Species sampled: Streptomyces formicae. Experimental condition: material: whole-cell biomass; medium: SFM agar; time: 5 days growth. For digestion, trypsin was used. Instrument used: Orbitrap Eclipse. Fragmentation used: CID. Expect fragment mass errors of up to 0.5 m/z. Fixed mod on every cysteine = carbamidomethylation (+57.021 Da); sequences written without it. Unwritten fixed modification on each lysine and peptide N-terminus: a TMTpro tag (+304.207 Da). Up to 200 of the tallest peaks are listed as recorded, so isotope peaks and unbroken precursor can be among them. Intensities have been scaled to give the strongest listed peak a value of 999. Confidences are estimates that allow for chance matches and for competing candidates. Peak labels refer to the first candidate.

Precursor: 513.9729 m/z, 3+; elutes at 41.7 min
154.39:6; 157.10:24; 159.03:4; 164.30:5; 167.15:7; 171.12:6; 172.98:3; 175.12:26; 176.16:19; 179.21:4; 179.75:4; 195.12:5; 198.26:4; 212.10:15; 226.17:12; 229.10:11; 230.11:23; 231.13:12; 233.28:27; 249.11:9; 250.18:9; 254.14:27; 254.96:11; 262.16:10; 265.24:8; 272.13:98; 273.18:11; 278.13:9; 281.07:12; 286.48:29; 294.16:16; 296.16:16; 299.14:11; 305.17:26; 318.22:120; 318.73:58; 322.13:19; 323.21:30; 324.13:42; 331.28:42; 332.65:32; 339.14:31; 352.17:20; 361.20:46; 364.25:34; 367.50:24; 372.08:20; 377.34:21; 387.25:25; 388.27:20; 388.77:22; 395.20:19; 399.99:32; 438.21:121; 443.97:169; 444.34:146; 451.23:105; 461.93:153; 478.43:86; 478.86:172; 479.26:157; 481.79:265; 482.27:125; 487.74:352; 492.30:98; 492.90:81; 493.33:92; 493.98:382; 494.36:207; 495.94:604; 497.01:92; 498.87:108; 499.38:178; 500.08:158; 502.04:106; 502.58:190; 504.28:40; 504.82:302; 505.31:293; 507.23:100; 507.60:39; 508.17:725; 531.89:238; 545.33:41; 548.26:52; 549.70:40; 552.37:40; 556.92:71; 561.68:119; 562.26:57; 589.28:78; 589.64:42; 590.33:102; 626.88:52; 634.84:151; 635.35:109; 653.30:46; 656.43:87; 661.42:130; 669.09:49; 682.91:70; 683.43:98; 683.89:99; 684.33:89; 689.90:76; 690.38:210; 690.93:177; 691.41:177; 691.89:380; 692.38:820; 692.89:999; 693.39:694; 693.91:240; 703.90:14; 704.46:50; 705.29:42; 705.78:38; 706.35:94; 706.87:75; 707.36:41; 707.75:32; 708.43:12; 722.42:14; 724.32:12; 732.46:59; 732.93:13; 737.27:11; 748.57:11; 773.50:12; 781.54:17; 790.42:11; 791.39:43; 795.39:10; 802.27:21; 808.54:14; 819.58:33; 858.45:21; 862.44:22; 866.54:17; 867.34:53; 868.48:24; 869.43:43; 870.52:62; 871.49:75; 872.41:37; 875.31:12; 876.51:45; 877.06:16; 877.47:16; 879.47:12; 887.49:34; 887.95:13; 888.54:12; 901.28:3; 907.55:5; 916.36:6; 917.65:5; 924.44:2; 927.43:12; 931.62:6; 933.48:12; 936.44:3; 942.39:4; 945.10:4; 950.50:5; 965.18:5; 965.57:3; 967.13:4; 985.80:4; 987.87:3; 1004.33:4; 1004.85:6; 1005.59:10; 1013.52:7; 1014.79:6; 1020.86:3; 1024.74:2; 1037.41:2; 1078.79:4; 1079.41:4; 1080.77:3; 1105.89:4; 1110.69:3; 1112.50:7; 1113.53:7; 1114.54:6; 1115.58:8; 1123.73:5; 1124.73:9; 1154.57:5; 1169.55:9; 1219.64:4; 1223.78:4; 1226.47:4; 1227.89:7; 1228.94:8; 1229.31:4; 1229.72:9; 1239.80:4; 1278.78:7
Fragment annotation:
mz,ion
508.17,p-H2O+++
634.84,b10++
661.42,b4
561.68,y11++
590.33,b3
507.23,b8++
683.89,b11++
272.13,y2
556.92,b9++
732.46,b5
361.20,y6++
876.51,b7
819.58,b6
254.14,y2-H2O
175.12,y1
157.10,y1-H2O
Leading candidate: LTAAASGHVRPR 90%
Mods: only the fixed ones; Elemental formula: C60[13C]7H115N21[15N]2O18; Monoisotopic mass: 1538.8966 Da; Precursor mass error: +0.2 ppm; Matched intensity: 13%; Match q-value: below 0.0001